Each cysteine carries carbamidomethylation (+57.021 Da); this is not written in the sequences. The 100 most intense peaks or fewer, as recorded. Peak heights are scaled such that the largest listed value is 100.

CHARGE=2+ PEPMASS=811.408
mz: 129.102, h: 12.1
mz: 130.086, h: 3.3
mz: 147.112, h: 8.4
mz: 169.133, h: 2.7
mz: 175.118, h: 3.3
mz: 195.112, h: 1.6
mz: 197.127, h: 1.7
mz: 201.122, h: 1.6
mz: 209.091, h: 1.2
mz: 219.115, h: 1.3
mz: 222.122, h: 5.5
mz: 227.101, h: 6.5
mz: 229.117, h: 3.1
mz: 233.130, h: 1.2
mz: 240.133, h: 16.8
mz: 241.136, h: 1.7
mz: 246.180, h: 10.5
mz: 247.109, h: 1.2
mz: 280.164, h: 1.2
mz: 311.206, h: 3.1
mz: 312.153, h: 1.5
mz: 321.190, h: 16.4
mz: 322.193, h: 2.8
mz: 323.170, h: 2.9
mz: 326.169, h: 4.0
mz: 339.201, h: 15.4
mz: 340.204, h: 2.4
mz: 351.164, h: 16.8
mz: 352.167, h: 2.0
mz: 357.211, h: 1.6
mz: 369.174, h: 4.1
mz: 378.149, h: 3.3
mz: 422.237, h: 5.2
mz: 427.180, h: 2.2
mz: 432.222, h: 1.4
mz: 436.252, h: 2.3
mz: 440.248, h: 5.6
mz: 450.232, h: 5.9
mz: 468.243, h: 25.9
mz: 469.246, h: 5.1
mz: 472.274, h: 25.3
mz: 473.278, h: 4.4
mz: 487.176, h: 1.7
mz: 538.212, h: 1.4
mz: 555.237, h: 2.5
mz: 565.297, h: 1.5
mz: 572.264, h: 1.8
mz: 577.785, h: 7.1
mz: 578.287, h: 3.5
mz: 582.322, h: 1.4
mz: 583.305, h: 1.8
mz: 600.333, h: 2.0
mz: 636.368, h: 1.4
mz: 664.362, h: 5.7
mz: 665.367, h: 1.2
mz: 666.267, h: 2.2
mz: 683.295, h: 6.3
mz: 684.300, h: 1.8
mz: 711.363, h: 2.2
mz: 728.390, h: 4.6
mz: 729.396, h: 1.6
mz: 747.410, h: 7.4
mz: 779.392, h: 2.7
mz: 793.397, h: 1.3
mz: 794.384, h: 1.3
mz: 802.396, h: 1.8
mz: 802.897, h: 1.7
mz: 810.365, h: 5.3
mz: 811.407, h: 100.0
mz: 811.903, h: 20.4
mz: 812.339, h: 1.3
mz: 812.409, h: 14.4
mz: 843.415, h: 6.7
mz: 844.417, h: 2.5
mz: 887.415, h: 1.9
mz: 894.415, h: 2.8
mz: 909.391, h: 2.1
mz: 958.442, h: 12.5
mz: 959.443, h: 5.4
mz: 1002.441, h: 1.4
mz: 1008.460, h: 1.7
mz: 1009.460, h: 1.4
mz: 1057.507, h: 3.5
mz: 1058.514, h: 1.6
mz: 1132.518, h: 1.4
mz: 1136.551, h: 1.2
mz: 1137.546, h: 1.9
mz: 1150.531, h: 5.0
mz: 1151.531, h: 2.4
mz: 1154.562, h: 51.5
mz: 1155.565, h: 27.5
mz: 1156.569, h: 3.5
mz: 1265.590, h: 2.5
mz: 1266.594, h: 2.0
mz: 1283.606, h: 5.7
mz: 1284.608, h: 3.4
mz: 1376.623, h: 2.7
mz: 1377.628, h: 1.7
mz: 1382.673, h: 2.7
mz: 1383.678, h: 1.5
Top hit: [Gln->pyro-Glu]-QKVEPVDDQQPEVK, 99%
Modified residues: cyclisation to pyroglutamate on the N-terminus; Chemical formula: C70H112N18O26; Backbone bonds with an ion: 11 of 13; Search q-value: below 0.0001; Protein match: Kinectin 1 (KTN1, A0A671USX8); Location: 225-238; Species: Sparus aurata; Residues whose order the peaks leave open: Q1-K2, P11-E12
Interpreted peaks: 811.407 = precursor^2, 1154.562 = y10, 1155.565 = y10 iso1, 468.243 = b4, 472.274 = y4, 811.903 = precursor^2 iso1, 240.133 = b2, 321.190 = b3-H2O, 339.201 = b3, 812.409 = precursor^2 iso2, 958.442 = y8, 129.102 = y1-H2O, 246.180 = y2, 147.112 = y1, 577.785 = y10^2, 843.415 = y7, 227.101 = int EP, 683.295 = int PVDDQQ, 450.232 = b4-H2O, 1283.606 = y11, 664.362 = b6, 440.248 = a4, 222.122 = b2-H2O, 959.443 = y8 iso1, 469.246 = b4 iso1, 1150.531 = b10, 728.390 = y6, 473.278 = y4 iso1, 326.169 = int VEP, 1057.507 = y9, 1156.569 = y10 iso2, 578.287 = y10^2 iso1, 1284.608 = y11 iso1, 130.086 = y1-NH3, 311.206 = a3, 229.117 = int VE, 894.415 = b8, 322.193 = b3-H2O iso1, 779.392 = b7, 169.133 = int PV-CO, 1376.623 = b12, 1382.673 = y12, 555.237 = int PVDDQ, 1265.590 = y11-H2O, 844.417 = y7 iso1, 1151.531 = b10 iso1, 340.204 = b3 iso1, 711.363 = y6-NH3, 427.180 = int PVDD, 1266.594 = y11-H2O iso1, 600.333 = y5, 1137.546 = y10-NH3, 583.305 = y5-NH3, 684.300 = int PVDDQQ iso1, 802.396 = precursor-H2O^2, 487.176 = int DDQQ, 802.897 = precursor-H2O^2 iso1, 197.127 = int PV, 1377.628 = b12 iso1, 241.136 = b2 iso1, 729.396 = y6 iso1, 201.122 = int VE-CO, 357.211 = y3-H2O, 1058.514 = y9 iso1, 565.297 = b5, 1383.678 = y12 iso1, 312.153 = int PVD, 636.368 = a6, 582.322 = y5-H2O, 1132.518 = b10-H2O, 1136.551 = y10-H2O, 665.367 = b6 iso1, 209.091 = int EP-H2O

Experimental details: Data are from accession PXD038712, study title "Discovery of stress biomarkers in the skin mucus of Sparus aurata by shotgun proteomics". Species sampled: Sparus aurata. The peptides result from digestion with trypsin. The peptides were measured on Q Exactive.